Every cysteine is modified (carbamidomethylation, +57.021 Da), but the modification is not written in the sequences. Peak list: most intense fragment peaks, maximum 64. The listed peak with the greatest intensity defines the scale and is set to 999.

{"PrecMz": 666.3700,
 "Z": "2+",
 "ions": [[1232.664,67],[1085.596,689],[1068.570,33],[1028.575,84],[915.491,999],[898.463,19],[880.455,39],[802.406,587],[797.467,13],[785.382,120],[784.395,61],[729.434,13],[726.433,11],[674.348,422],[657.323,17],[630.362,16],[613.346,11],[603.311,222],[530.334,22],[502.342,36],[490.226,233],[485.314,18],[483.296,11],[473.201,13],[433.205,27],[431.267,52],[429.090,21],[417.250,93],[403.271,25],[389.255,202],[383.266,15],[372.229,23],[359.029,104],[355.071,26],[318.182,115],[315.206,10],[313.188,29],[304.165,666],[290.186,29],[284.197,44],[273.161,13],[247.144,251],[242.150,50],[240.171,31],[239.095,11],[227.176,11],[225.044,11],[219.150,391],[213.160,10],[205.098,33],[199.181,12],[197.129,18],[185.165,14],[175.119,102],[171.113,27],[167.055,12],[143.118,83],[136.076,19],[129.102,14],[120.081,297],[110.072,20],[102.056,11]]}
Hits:
* VFGILQALGEER: 99%
Molecular formula: C60H98N16O18; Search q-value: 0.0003; Order taken from the database: none
Peak labels: Imm-E at 102.06, Imm-F at 120.08, internal GI-CO at 143.12, internal GI at 171.11, y1 at 175.12, internal IL-CO at 199.18, internal FG at 205.10, a2 at 219.15, internal IL at 227.18, internal LQ at 242.15, b2 at 247.14, internal GIL at 284.20, b3 at 304.17, internal LQA at 313.19, internal FGI at 318.18, a4 at 389.26, b4 at 417.25, internal FGIL at 431.27, y3 at 433.21, y4-NH3 at 473.20, y4 at 490.23, a5 at 502.34, b5 at 530.33, y5 at 603.31, y6-NH3 at 657.32, y6 at 674.35, b7 at 729.43, y7-H2O at 784.40, y7-NH3 at 785.38, y7 at 802.41, y8-NH3 at 898.46, y8 at 915.49, b10 at 1028.58, y10-NH3 at 1068.57, y10 at 1085.60, y11 at 1232.66

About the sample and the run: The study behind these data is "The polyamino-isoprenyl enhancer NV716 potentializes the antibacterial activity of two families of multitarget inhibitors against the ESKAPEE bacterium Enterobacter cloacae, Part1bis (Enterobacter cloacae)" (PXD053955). Biological source: Enterobacter cloacae. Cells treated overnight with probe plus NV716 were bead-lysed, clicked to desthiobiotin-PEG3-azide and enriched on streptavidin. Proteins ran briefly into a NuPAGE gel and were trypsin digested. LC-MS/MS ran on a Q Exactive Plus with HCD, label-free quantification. Sample conditions: strain: ATCC 23355; material: cell lysate; extract: streptavidin enrichment of click-labelled proteins. The sample was digested using trypsin. Recorded on Q Exactive Plus. Where isotope peaks gave a fragment's charge, it was converted to its singly charged m/z.